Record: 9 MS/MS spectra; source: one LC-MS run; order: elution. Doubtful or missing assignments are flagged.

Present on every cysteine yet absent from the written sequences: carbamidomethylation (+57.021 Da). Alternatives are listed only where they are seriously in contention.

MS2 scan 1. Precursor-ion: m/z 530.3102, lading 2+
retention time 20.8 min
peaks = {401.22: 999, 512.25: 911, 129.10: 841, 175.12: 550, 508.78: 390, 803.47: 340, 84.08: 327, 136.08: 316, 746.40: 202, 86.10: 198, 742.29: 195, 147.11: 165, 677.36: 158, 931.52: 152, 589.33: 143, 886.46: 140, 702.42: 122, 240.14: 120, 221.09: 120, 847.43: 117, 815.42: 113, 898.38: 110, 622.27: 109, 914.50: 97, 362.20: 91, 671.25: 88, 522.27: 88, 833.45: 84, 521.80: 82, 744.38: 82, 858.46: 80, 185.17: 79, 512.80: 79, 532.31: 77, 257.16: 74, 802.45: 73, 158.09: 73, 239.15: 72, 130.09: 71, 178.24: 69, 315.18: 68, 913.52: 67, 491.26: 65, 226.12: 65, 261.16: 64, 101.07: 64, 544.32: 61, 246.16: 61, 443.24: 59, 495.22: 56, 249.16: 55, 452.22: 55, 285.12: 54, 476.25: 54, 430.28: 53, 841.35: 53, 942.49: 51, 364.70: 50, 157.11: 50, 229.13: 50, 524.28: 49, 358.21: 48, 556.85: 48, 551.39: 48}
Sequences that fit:
* KQTIGGITNK - confident
Modifications: none
Organism: Prevotella intermedia
Specificity: one end was not made by the enzyme
Order not fixed by the main ion series: G6-I7
Fragment assignments: 129.10: y1-H2O+, 803.47: y8+, 84.08: immonium K-NH3, 86.10: immonium L/I, 147.11: y1+, 931.52: y9+, 589.33: y6+, 702.42: y7+, 240.14: b2-NH3+, 914.50: y9-NH3+, 362.20: y3+, 521.80: precursor-NH3++, 532.31: y5+, 257.16: b2+, 239.15: b2-H2O+, 130.09: y1-NH3+, 913.52: b9+, 261.16: y2+, 101.07: immonium Q, 358.21: b3+

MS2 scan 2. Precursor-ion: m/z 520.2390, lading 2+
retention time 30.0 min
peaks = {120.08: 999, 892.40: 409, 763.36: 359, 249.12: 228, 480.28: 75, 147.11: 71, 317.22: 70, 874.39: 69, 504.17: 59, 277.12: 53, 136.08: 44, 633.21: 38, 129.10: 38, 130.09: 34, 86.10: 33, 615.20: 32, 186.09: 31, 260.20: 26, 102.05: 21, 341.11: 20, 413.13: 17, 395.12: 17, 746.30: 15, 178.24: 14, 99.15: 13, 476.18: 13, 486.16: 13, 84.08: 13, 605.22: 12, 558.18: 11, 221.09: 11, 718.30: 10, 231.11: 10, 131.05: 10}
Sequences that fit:
* FED(-h2o)GEYGIK - tentative
* FEDGE(-h2o)YGIK - doubtful
Positional isomers that this scan does not fully resolve.
Fragment assignments (top candidate): 120.08: immonium F, 892.40: y8+, 763.36: y7+, 249.12: a2+, 480.28: y4+, 147.11: y1+, 317.22: y3+, 874.39: y8-H2O+, 277.12: b2+, 136.08: immonium Y, 129.10: y1-H2O+, 130.09: y1-NH3+, 86.10: immonium L/I, 260.20: y2+, 102.05: immonium E, 413.13: internal-ED(-h2o)GE, 84.08: immonium K-NH3, 221.09: internal-YG

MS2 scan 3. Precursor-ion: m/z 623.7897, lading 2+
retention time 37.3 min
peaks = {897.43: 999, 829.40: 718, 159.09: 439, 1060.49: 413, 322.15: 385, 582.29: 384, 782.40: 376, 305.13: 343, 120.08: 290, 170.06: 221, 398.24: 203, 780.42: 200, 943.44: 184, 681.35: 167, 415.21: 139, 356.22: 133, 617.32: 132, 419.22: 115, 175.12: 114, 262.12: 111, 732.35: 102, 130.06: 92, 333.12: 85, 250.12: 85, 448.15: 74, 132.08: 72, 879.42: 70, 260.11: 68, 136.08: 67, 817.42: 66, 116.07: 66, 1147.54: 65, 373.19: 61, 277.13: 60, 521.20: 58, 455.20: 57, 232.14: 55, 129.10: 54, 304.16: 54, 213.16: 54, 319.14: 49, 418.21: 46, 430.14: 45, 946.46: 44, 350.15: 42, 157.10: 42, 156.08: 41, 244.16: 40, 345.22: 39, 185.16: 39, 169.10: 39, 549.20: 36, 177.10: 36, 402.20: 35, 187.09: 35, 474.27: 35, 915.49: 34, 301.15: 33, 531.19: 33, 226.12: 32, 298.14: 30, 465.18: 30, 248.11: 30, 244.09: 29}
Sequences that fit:
* WYDTVYTE(me)R - fairly confident
Modifications: methylation on E8
Order not fixed by the main ion series: T7-E8
Fragment assignments: 897.43: y7+, 159.09: immonium W, 1060.49: y8+, 322.15: a2+, 582.29: y4+, 782.40: y6+, 681.35: y5+, 419.22: y3+, 175.12: y1+, 879.42: y7-H2O+, 136.08: immonium Y, 350.15: b2+, 402.20: y3-NH3+, 301.15: y2-NH3+, 465.18: b3+

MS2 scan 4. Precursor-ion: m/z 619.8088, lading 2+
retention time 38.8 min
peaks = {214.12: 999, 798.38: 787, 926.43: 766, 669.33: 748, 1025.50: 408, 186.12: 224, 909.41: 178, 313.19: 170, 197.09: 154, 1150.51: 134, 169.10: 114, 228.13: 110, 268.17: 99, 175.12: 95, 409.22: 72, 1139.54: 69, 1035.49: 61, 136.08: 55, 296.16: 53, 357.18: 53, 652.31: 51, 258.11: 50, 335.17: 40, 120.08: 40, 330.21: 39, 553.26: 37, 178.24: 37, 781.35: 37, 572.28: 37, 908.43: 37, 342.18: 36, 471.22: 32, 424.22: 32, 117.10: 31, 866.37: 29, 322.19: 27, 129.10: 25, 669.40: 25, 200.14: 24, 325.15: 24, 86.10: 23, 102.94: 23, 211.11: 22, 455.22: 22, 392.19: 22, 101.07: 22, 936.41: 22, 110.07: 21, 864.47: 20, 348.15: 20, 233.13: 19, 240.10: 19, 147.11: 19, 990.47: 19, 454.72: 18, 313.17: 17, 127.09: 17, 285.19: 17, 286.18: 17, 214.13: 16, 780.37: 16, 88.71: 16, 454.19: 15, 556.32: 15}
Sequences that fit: unassigned

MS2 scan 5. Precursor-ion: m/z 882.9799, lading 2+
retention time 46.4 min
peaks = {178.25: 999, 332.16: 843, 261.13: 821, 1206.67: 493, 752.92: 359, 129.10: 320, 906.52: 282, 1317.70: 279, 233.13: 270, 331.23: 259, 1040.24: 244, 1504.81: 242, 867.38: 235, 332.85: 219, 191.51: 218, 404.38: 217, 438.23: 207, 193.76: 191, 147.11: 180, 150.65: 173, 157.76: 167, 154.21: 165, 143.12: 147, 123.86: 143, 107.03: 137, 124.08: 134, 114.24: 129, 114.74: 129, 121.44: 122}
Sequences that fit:
* M(ox)LAVQN(deam)GKLSIFDIAK - tentative
Fragment assignments: 332.16: b3+, 261.13: b2+, 1206.67: y11+, 752.92: y14++, 129.10: y1-H2O+, 906.52: y8+, 1317.70: y12-NH3+, 233.13: a2+, 331.23: y3+, 147.11: y1+

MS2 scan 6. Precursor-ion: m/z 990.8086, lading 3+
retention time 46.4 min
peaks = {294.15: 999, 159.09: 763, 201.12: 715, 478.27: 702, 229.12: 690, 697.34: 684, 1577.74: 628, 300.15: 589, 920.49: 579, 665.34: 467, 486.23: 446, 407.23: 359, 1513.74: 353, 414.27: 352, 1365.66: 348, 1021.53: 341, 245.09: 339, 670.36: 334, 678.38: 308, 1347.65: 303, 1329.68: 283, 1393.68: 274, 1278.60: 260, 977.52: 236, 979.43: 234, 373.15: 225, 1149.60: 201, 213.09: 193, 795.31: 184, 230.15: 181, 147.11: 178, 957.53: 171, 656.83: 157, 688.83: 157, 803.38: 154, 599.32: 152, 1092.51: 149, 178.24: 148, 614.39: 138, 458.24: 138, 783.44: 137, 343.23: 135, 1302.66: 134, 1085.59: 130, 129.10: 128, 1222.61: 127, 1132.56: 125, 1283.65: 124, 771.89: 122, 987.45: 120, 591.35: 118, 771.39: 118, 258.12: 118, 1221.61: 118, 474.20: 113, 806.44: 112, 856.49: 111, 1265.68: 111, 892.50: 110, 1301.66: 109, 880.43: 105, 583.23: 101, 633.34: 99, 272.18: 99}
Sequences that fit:
* DLAWIALHGPM(diox)GSPDPMQTNQSIAIM(ox)K - tentative
* DLAWIALHGPMGSPDPM(diox)QTNQSIAIM(ox)K - doubtful
Positional isomers that this scan does not fully resolve.
Fragment assignments (top candidate): 294.15: y2+, 159.09: immonium W, 201.12: a2+, 478.27: y4+, 229.12: b2+, 300.15: b3+, 920.49: b8+, 486.23: b4+, 407.23: y3+, 414.27: y4-CH4SO+, 1021.53: y9+, 670.36: b6+, 678.38: y6+, 977.52: b9+, 1149.60: y10+, 213.09: internal-PD, 230.15: y2-CH4SO+, 147.11: y1+, 957.53: y9-CH4SO+, 599.32: b5+, 614.39: y6-CH4SO+, 458.24: a4+, 783.44: b7+, 343.23: y3-CH4SO+, 1085.59: y10-CH4SO+, 129.10: y1-H2O+, 1132.56: y10-NH3+, 591.35: y5+, 258.12: internal-AW, 806.44: y7+, 856.49: y8-CH4SO+, 892.50: a8+

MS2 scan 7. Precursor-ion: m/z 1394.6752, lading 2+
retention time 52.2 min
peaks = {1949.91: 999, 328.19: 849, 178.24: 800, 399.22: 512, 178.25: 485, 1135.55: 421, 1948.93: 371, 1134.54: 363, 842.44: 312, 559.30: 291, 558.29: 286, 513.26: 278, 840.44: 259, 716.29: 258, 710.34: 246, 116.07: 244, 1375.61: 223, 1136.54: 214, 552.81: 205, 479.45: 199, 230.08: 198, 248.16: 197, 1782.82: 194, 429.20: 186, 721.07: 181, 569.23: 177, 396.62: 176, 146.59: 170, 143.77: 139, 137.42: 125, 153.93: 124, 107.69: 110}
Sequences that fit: unknown

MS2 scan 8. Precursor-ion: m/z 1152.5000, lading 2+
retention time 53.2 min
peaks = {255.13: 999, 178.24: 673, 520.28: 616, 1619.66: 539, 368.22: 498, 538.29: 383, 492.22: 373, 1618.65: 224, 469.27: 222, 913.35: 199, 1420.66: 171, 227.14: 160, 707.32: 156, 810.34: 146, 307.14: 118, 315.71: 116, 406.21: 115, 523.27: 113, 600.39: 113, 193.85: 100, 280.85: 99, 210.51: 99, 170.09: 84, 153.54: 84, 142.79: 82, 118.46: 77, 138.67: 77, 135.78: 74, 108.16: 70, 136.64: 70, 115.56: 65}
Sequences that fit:
* (+26)-LDLTSMPYGNFQCCVGQCK - tentative
Fragment assignments: 255.13: b2+, 368.22: b3+, 538.29: b5-H2O+, 492.22: y4+, 469.27: b4+, 227.14: a2+, 307.14: y2+

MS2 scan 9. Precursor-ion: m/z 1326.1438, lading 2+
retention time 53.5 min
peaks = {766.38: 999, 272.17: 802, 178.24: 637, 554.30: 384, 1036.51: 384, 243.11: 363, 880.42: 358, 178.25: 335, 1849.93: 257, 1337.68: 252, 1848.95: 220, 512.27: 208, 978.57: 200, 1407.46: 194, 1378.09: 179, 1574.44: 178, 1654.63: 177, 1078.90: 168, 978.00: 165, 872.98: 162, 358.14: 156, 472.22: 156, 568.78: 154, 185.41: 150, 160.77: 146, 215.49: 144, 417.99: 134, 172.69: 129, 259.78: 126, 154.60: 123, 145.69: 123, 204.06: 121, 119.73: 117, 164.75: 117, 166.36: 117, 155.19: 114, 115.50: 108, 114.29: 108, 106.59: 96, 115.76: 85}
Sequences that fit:
* IEDDGSVSPVSDISTLGVNPN(deam)YLMK - fairly confident
Modifications: deamidation on N21
Order not fixed by the main ion series: I1-S8, P9-I13, S14-L16, G17-V18, P20-N21, Y22-K25
Fragment assignments: 766.38: y6+, 554.30: y4+, 1036.51: y9+, 880.42: y7+, 1337.68: y12+, 1848.95: y17+, 512.27: internal-PVSDI

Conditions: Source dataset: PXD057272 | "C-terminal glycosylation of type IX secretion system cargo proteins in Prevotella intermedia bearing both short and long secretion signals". The sample was taken from Prevotella intermedia ATCC 25611 = DSM 20706. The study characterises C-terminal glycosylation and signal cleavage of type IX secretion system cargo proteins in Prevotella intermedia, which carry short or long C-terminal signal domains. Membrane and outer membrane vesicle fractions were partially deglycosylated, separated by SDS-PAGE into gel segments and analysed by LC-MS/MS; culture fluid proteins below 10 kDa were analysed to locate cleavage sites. Recorded for this sample: strain: ATCC 25611; medium: brain-heart infusion and tryptic soy broth with hemin, vitamin K and cysteine; time: 24 h growth. Proteolysis: trypsin. Mass spectrometer Orbitrap Fusion Lumos, fragmentation HCD.